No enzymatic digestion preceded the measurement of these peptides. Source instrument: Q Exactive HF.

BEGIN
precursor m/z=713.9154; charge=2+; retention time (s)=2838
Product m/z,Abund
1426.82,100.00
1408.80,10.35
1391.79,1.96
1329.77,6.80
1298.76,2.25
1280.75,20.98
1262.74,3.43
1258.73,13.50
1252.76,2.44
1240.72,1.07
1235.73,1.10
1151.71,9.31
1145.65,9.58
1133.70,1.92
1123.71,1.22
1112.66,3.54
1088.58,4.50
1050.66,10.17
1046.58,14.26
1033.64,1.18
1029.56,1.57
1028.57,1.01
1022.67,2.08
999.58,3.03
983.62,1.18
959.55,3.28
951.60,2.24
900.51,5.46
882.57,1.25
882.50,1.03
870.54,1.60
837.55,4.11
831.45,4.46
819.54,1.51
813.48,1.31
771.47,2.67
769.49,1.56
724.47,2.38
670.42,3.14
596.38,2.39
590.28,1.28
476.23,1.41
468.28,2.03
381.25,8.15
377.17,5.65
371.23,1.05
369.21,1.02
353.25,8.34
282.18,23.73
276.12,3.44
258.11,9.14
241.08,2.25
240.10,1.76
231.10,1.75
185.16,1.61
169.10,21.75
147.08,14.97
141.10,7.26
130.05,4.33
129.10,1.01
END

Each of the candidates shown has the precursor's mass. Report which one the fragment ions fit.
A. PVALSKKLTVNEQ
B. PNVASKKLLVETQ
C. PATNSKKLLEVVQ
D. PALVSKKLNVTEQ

D, namely PALVSKKLNVTEQ. Count the b and y ions that match: 14 for A, 7 for B, 5 for C and 22 for D.

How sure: 0.99
What each peak is: 1426.82 = parent, 282.18 = b3, 169.10 = b2, 1280.75 = b12, 147.08 = y1, 1046.58 = y9, 1258.73 = y11, 1050.66 = b10, 1145.65 = y10, 1151.71 = b11, 258.11 = y2-H2O, 353.25 = a4, 381.25 = b4, 141.10 = a2, 1329.77 = y12, 377.17 = y3, 831.45 = y7, 130.05 = y1-NH3, 837.55 = b8, 276.12 = y2, 1262.74 = b12-H2O, 959.55 = y8, 1252.76 = a12, 596.38 = b6, 724.47 = b7, 951.60 = b9, 1022.67 = a10, 468.28 = b5, 1133.70 = b11-H2O, 231.10 = internal-TE, 1029.56 = y9-NH3, 819.54 = b8-H2O, 476.23 = y4, 590.28 = y5, 1123.71 = a11, 1033.64 = b10-NH3, 1240.72 = y11-H2O, 371.23 = internal-ALVS, 1028.57 = y9-H2O